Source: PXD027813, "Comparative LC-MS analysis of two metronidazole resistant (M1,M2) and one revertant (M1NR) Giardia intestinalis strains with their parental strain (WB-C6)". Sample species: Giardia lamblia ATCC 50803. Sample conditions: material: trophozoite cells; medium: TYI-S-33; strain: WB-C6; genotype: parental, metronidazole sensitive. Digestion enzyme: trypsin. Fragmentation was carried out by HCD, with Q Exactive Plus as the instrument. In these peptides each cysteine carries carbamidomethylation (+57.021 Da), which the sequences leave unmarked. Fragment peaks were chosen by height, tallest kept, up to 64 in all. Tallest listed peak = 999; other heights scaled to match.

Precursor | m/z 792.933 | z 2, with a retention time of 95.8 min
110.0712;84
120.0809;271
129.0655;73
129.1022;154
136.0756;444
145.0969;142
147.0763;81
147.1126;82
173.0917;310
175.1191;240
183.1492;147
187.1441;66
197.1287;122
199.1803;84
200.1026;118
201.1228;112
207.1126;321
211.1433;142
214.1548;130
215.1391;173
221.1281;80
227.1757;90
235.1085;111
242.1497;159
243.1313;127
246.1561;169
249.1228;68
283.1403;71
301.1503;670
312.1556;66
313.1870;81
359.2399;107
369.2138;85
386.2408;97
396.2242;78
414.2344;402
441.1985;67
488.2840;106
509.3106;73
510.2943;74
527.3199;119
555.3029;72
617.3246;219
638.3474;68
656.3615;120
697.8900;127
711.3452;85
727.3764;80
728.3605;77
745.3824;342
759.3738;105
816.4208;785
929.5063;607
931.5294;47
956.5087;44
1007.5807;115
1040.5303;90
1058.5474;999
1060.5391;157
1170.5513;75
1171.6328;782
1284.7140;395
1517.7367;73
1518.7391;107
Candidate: TAQLLELAQEELAR (confident)
Molecular formula: C68H117N19O24; Calculated mass: 1583.8519 Da; Matched intensity: 68%; Backbone bonds with an ion: 12 of 13; Protein match: Uncharacterized protein (GL50803_0014895, A8B7S6); Location: 365-378; Precursor neutral mass: 1583.851 Da; Order not shown by the fragments: T1-A2
Explained peaks: y9 1058.5474, y7 816.4208, y10 1171.6328, b3 301.1503, y8 929.5063, b4 414.2344, y11 1284.7140, y6 745.3824, b2 173.0917, y1 175.1191, y5 617.3246, y2 246.1561, int. QL 242.1497, a2 145.0969, int. QL-CO 214.1548, y12-H2O++ 697.8900, b6 656.3615, b5 527.3199, int. AQ 200.1026, y3 359.2399, y4 488.2840, a4 386.2408, int. LL 227.1757, y9-H2O 1040.5303, int. LL-CO 199.1803, int. AQL 313.1870, y6-H2O 727.3764, b4-H2O 396.2242, y6-NH3 728.3605, b5-NH3 510.2943, b5-H2O 509.3106, b3-H2O 283.1403, b6-H2O 638.3474